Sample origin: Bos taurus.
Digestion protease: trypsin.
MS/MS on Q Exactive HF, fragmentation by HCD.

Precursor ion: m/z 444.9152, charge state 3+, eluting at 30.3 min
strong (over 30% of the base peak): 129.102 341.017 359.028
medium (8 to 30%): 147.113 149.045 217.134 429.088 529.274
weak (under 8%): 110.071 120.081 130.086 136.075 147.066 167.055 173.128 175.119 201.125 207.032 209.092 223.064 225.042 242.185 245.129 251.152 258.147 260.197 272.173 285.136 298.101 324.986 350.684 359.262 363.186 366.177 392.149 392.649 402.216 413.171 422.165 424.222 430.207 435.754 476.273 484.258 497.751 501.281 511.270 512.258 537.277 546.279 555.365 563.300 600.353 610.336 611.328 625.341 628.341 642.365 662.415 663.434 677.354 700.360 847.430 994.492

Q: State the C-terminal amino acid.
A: Residue: lysine (K).

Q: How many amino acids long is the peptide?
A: Residue count: 11.

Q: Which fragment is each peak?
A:
147.11  y1
363.19  y3
476.27  y4
563.30  y5
700.36  y6
350.68  y6 2+
847.43  y7
424.22  y7 2+
994.49  y8
497.75  y8 2+
546.28  y9 2+
610.34  y10 2+
242.19  b2
129.10  y1-H2O
130.09  y1-NH3
258.15  y2-H2O
537.28  y9-H2O 2+
110.07  immonium H
120.08  immonium F

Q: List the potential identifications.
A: IKPFFHSLSEK [99%]

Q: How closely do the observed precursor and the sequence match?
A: That is an error of 0.0 ppm, since the calculated m/z is 444.9152.

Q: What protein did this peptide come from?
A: Thioredoxin (TXN, O97680), residues 38 to 48.

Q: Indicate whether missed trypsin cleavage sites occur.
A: There are none.

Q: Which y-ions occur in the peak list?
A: y1, y3, y4, y5, y6, y7, y8, y9 and y10.